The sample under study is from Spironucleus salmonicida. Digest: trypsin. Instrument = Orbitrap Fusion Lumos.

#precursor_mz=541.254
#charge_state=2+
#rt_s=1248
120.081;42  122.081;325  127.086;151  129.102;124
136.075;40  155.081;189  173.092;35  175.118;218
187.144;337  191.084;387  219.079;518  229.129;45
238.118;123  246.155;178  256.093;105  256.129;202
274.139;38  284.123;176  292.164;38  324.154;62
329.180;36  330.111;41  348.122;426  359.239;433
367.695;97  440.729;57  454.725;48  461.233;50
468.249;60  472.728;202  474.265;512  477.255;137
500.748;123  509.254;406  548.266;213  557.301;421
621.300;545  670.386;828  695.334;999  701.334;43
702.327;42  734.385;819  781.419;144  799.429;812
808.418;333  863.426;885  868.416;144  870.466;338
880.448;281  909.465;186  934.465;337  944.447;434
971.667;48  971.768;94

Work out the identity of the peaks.
175.118 y1+ +R | 246.155 y2+ +A | 359.239 y3+ +L | 474.265 y4+ +D | 621.300 y5+ +M[Oxidation] | 734.385 y6+ +L | 367.695 y6++ | 863.426 y7+ +E | 934.465 y8+ +A | 219.079 b2+ +M[Oxidation]A | 348.122 b3+ +E | 229.129 y2-NH3+ | 557.301 y5-CH4SO+ | 670.386 y6-CH4SO+ | 799.429 y7-CH4SO+ | 870.466 y8-CH4SO+ | 155.081 b2-CH4SO+ | 284.123 b3-CH4SO+ | 330.111 b3-H2O+ | 191.084 a2+ | 509.254 precursor-CH4SO++

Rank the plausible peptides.
M[Oxidation]AELM[Oxidation]DLAR
Certainty: confident, 99%

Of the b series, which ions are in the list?
b2 and b3.

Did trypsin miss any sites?
The peptide contains none.

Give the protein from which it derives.
Flagellar outer dynein arm-docking complex protein (SS50377_19062, V6LAU6), residues 187 to 195.

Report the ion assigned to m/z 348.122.
You are looking at b3+ at m/z 348.122, which corresponds to the first 3 residues (MAE), charge 1+.